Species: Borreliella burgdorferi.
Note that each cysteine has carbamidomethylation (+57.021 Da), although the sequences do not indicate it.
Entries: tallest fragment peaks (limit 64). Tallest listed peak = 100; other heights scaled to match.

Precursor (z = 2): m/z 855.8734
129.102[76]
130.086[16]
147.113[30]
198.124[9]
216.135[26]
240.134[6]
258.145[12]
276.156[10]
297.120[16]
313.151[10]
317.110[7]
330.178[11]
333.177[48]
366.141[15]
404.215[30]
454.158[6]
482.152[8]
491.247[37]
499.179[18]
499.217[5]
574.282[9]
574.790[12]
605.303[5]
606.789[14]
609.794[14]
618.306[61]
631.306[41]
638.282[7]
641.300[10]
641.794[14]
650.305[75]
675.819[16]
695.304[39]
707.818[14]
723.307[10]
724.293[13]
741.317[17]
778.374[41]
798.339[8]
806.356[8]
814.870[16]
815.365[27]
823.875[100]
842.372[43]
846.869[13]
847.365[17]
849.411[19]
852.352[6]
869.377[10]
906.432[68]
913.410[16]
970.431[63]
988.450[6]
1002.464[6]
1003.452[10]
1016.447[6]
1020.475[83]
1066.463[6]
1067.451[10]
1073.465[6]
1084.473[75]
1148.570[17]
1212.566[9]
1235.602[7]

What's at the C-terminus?
K, that is, lysine.

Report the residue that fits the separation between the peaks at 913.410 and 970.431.
Gap: 57.021 | Match: glycine (G) | Residue mass: 57.021

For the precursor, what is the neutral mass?
1709.732 Da, i.e. (m/z − 1.00728) × 2.

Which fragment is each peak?
823.875 (precursor-CH4SO++); 1020.475 (y11-CH4SO); 129.102 (y1-H2O); 1084.473 (y11); 650.305 (y13++); 906.432 (y10-CH4SO); 970.431 (y10); 618.306 (y13-CH4SO++); 333.177 (y3); 842.372 (y8); 778.374 (y8-CH4SO); 631.306 (y7-CH4SO); 695.304 (y7); 491.247 (y5); 404.215 (y4); 147.113 (y1); 216.135 (internal SK); 849.411 (y9-CH4SO); 499.179 (b5); 1148.570 (y12-CH4SO); 847.365 (precursor-NH3++); 741.317 (b7); 913.410 (y9); 675.819 (y14-CH4SO++); 130.086 (y1-NH3); 297.120 (b3); 606.789 (y12++); 707.818 (y14++); 641.794 (y13-NH3++); 724.293 (b7-NH3); 846.869 (precursor-H2O++); 574.790 (y12-CH4SO++); 258.145 (y2-H2O); 330.178 (internal SKN); 869.377 (b9); 1067.451 (y11-NH3); 276.156 (y2); 641.300 (y13-H2O++); 723.307 (b7-H2O); 1212.566 (y12); 574.282 (y6-CH4SO); 198.124 (internal SK-H2O); 798.339 (b8); 482.152 (b5-NH3); 1235.602 (y13-CH4SO); 317.110 (internal NDS); 638.282 (y6); 988.450 (a10); 852.352 (b9-NH3); 1066.463 (y11-H2O); 1073.465 (b11); 1016.447 (b10)

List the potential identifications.
1. [Gln->pyro-Glu]-QANDSKNGAFGM[Oxidation]SAGEK	confident

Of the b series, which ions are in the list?
b3, b5, b7, b8, b9, b10 and b11.

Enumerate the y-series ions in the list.
y1, y2, y3, y4, y5, y6, y7, y8, y9, y10, y11, y12, y13 and y14.

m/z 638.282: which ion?
Peak at m/z 638.282, assigned y6: the last 6 residues (MSAGEK), charge 1+.

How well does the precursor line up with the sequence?
The m/z should be 855.8730 in theory, so the error is +0.4 ppm.